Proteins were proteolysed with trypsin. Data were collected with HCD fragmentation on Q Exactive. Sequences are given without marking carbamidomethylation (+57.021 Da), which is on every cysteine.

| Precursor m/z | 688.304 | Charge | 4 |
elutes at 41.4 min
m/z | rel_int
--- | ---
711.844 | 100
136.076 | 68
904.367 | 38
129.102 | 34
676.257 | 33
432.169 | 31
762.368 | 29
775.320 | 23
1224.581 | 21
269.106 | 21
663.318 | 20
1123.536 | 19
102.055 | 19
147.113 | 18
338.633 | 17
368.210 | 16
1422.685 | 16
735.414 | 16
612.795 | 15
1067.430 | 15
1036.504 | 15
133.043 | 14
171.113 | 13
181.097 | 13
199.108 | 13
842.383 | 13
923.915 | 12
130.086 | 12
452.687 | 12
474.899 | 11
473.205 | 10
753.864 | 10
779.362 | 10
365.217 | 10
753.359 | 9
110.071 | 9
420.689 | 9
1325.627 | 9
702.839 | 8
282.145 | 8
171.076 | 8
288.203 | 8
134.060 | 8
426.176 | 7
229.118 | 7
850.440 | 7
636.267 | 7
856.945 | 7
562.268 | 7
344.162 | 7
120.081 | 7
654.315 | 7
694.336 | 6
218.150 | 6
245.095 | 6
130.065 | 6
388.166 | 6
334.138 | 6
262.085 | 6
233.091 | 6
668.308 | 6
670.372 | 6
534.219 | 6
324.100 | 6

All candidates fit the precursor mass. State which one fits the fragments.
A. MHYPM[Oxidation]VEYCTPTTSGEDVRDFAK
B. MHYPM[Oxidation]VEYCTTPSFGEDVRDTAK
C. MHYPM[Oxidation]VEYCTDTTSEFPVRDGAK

Answer: A, MHYPM[Oxidation]VEYCTPTTSGEDVRDFAK. The matched b and y ions number 29 for A, 20 for B and 18 for C.

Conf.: very strong
Interpreted peaks: immonium E (102.055), immonium H (110.071), immonium F (120.081), y1-H2O (129.102), y1-NH3 (130.086), immonium C(cam) (133.043), immonium Y (136.076), y1 (147.113), internal TP-CO (171.113), internal TP-H2O (181.097), internal TP (199.108), y2 (218.150), internal VE (229.118), internal PM[Oxidation] (245.095), internal CT (262.085), b2 (269.106), internal YC (324.100), internal DFA (334.138), b5++ (338.633), internal PM[Oxidation]V (344.162), y3 (365.217), y6++ (368.210), b6++ (388.166), b3 (432.169), b7++ (452.687), internal PM[Oxidation]VE (473.205), y13+++ (474.899), b8++ (534.219), y10++ (562.268), y11++ (612.795), internal PM[Oxidation]VEY (636.267), y12-H2O++ (654.315), y12++ (663.318), b5 (676.257), y13-H2O++ (702.839), y13++ (711.844), y6 (735.414), y14-H2O++ (753.359), y14-H2O++ isotope (753.864), y14++ (762.368), b6 (775.320), y15++ (842.383), y7 (850.440), b7 (904.367), y16++ (923.915), y9 (1036.504), b8 (1067.430), y10 (1123.536), y11 (1224.581), y12 (1325.627), y13 (1422.685)